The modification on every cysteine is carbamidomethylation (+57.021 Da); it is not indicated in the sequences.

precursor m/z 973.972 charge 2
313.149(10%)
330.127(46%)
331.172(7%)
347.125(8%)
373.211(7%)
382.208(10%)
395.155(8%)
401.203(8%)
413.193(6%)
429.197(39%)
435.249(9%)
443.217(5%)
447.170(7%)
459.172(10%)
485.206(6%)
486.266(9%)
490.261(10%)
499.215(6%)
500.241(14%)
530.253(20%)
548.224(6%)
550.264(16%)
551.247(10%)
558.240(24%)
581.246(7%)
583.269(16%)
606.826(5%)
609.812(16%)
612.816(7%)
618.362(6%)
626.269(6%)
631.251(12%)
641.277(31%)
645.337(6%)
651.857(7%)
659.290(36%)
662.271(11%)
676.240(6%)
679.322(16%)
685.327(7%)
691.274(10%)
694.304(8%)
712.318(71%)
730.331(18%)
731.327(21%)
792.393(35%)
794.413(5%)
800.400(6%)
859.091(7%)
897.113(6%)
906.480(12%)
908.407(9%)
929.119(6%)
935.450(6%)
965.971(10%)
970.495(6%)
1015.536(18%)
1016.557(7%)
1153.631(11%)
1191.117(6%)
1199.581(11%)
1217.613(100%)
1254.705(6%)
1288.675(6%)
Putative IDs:
1) DVDVETAPNTILEDLM(ox)R - 90%
Modifications: oxidation on M16
Theoretical neutral mass: 1945.9303 Da
Share of listed intensity explained: 52%
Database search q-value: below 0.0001
Peaks accounted for: {"550.264": "y4", "792.393": "y6", "1217.613": "y10", "1288.675": "y11", "330.127": "b3", "429.197": "b4", "558.240": "b5", "659.290": "b6", "730.331": "b7", "486.266": "y4-CH4SO", "662.271": "y5-NH3", "800.400": "y14-H2O^2", "641.277": "b6-H2O", "712.318": "b7-H2O", "401.203": "a4", "313.149": "int(PNT)"}

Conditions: Biological source: Schizosaccharomyces pombe 927. The proteins were cleaved with trypsin. Data acquired on timsTOF Pro.